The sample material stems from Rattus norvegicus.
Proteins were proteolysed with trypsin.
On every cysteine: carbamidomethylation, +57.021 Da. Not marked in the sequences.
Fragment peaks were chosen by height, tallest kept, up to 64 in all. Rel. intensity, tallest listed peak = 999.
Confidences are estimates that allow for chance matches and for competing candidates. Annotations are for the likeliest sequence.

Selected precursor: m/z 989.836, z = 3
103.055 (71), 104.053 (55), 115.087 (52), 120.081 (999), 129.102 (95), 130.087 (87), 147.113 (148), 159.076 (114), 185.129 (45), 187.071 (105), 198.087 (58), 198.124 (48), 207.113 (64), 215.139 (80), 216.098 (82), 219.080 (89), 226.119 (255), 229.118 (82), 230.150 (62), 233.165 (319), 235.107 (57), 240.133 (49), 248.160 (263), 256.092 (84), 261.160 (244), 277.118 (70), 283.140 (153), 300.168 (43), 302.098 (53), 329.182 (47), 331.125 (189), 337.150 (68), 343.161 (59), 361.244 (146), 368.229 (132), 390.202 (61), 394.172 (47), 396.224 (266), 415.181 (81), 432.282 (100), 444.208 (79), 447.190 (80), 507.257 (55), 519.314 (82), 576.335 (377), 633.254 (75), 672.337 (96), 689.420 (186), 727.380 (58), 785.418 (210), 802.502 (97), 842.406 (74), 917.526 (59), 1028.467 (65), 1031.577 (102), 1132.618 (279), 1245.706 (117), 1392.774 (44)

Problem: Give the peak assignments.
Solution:
147.113: y1 +K
248.160: y2 +T
361.244: y3 +L
432.282: y4 +A
519.314: y5 +S
576.335: y6 +G
689.420: y7 +L
802.502: y8 +L
917.526: y9 +D
1031.577: y10 +N
1132.618: y11 +T
1245.706: y12 +I
1392.774: y13 +F
261.160: b2 +IF
390.202: b3 +E
672.337: b6 +PQG
785.418: b7 +I
129.102: y1-H2O
130.087: y1-NH3
230.150: y2-H2O
233.165: a2
159.076: internal AS
185.129: internal AL
187.071: internal DA
198.087: internal TN-H2O
198.124: internal PQ-CO
207.113: internal SF-CO
215.139: internal IT
216.098: internal TN
219.080: internal SM
226.119: internal PQ
229.118: internal LD
235.107: internal SF
277.118: internal FE
283.140: internal PQG
302.098: internal DAD
329.182: internal ITN
331.125: internal TND
343.161: internal NDL
396.224: internal PQGI
415.181: internal LDAD
444.208: internal ITND
447.190: internal SMLD
104.053: immonium M
120.081: immonium F

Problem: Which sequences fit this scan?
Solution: {"IFEPQGISMLDADASFITNDLLGSALTK": "99%"}

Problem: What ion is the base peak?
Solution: m/z 120.081, ion immonium F, the immonium ion of phenylalanine.

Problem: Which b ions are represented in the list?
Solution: b2, b3, b6 and b7.

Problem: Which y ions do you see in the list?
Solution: y1, y2, y3, y4, y5, y6, y7, y8, y9, y10, y11, y12 and y13.